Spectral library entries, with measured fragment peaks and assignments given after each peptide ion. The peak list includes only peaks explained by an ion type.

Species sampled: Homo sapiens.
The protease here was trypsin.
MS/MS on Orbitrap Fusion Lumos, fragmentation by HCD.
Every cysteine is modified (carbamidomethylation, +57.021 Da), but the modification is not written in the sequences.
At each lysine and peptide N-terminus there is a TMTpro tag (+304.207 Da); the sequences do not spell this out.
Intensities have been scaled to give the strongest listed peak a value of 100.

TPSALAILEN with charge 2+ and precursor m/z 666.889
(157.134 2) "AL-CO internal"
(185.128 2) "AL internal"
(199.180 5) "IL-CO internal"
(215.139 10) "LE-CO internal"
(227.175 3) "IL internal"
(243.134 17) "LE internal"
(244.093 18) "y2-H2O"
(262.104 5) "y2"
(298.213 2) "LAI internal"
(356.218 2) "ILE internal"
(357.177 2) "y3-H2O"
(375.188 4) "y3"
(378.268 1) "a1"
(406.263 25) "b1"
(440.251 3) "PSALA internal"
(553.335 2) "PSALAI internal"
(572.337 5) "b3-H2O"
(590.347 6) "b3"
(633.390 3) "a4"
(643.374 3) "b4-H2O"
(661.385 85) "b4"
(746.474 3) "a5"
(774.469 33) "b5"
(817.511 4) "a6"
(827.496 2) "b6-H2O"
(845.505 100) "b6"
(930.595 3) "a7"
(958.590 22) "b7"
(1071.674 3) "b8"
Confidence: almost certain, 99%

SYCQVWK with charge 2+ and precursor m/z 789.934
(159.092 3) "Imm-W"
(289.096 3) "CQ internal"
(305.214 18) "cleaved tag"
(364.251 4) "a1"
(388.164 3) "CQV internal"
(392.246 31) "b1"
(451.320 56) "y1"
(452.159 4) "YCQ internal"
(527.315 8) "a2"
(537.299 3) "b2-H2O"
(551.228 3) "YCQV internal"
(555.310 13) "b2"
(637.400 86) "y2"
(687.346 10) "a3"
(715.341 21) "b3"
(736.468 22) "y3"
(780.928 7) "prec-H2O^2"
(781.423 8) "prec-NH3^2"
(815.405 14) "a4"
(843.399 76) "b4"
(847.501 3) "y4-NH3"
(864.527 11) "y4"
(914.473 23) "a5"
(942.467 100) "b5"
(1024.557 17) "y5"
(1100.552 10) "a6"
(1128.547 31) "b6"
(1187.620 18) "y6"
Confidence: almost certain, 99%

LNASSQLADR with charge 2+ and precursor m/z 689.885
(175.119 100) "y1"
(273.119 10) "y2-NH3"
(305.214 19) "cleaved tag"
(344.156 8) "y3-NH3"
(390.303 13) "a1"
(418.299 28) "b1"
(457.240 6) "y4-NH3"
(474.267 6) "y4"
(532.342 18) "b2"
(585.297 7) "y5-NH3"
(603.378 19) "b3"
(680.878 17) "prec-H2O^2"
(681.372 22) "prec-NH3^2"
(776.388 13) "y7"
(777.443 10) "b5"
(847.425 16) "y8"
(905.501 27) "b6"
(944.441 9) "y9-NH3"
(961.468 48) "y9"
(1018.584 10) "b7"
(1204.642 30) "b9"
Confidence: almost certain, 99%

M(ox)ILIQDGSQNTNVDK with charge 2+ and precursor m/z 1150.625
(305.214 20) "cleaved tag"
(451.321 60) "y1"
(452.251 28) "b1"
(501.337 23) "b2-CH4SO"
(565.335 31) "b2"
(566.348 44) "y2"
(614.421 43) "b3-CH4SO"
(665.416 12) "y3"
(678.419 49) "b3"
(727.504 36) "b4-CH4SO"
(779.460 16) "y4"
(791.502 43) "b4"
(855.564 29) "b5-CH4SO"
(880.508 26) "y5"
(919.560 18) "b5"
(970.589 39) "b6-CH4SO"
(994.550 17) "y6"
(1034.589 18) "b6"
(1118.627 100) "prec-CH4SO^2"
(1122.609 10) "y7"
(1249.638 10) "y9-NH3"
(1266.662 77) "y9"
(1364.668 11) "y10-NH3"
(1381.689 48) "y10"
(1492.722 23) "y11-NH3"
(1509.750 30) "y11"
(1622.830 25) "y12"
(1735.910 9) "y13"
(1785.930 12) "b14-CH4SO"
Confidence: almost certain, 99%

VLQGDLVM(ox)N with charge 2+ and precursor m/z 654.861
(216.098 17) "y2-CH4SO"
(242.150 2) "LQ internal"
(247.111 5) "VM(ox) internal"
(262.086 6) "y2-H2O"
(263.070 7) "y2-NH3"
(280.096 44) "y2"
(286.140 1) "GDL internal"
(301.114 3) "QGD internal"
(305.215 3) "cleaved tag"
(315.166 3) "y3-CH4SO"
(376.288 5) "a1"
(379.165 4) "y3"
(404.283 27) "b1"
(414.198 2) "LQGD internal"
(517.367 23) "b2"
(617.431 1) "a3"
(622.862 3) "prec-CH4SO^2"
(645.426 14) "b3"
(702.447 4) "b4"
(800.447 3) "b5-NH3"
(817.474 100) "b5"
(902.562 8) "a6"
(913.531 2) "b6-NH3"
(930.557 58) "b6"
(1001.630 5) "a7"
(1011.616 1) "b7-H2O"
(1029.625 17) "b7"
Confidence: almost certain, 99%